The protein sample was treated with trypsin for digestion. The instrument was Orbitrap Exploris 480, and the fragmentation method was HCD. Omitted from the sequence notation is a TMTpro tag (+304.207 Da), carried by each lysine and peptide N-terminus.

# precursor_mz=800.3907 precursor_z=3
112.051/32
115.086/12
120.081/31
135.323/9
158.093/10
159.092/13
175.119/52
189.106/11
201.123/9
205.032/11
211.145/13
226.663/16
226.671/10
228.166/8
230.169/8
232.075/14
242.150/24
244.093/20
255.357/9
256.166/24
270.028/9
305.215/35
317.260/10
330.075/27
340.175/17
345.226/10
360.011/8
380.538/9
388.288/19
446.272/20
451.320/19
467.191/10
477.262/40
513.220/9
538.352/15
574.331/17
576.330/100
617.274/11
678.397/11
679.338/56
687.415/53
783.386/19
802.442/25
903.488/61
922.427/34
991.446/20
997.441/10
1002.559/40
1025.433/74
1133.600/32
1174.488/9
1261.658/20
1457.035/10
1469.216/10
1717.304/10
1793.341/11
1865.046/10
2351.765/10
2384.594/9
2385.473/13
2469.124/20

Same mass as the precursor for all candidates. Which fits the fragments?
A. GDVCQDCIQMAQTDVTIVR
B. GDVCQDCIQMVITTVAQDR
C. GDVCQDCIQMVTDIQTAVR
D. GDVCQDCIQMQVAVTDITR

GDVCQDCIQMVTDIQTAVR, candidate C. Looking at matched b and y ions, we get 9 for A, 10 for B, 15 for C and 9 for D.

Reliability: confident
Assignments:
* 158.093 = y1-NH3+
* 175.119 = y1+
* 201.123 = int(VT)
* 232.075 = int(CQ)
* 242.150 = int(IQ)
* 244.093 = int(QD)
* 305.215 = tag ion
* 345.226 = y3+
* 446.272 = y4+
* 477.262 = b2+
* 574.331 = y5+
* 576.330 = b3+
* 679.338 = b4+
* 687.415 = y6+
* 802.442 = y7+
* 903.488 = y8+
* 922.427 = b6+
* 997.441 = a7+
* 1002.559 = y9+
* 1025.433 = b7+
* 1133.600 = y10+
* 1261.658 = y11+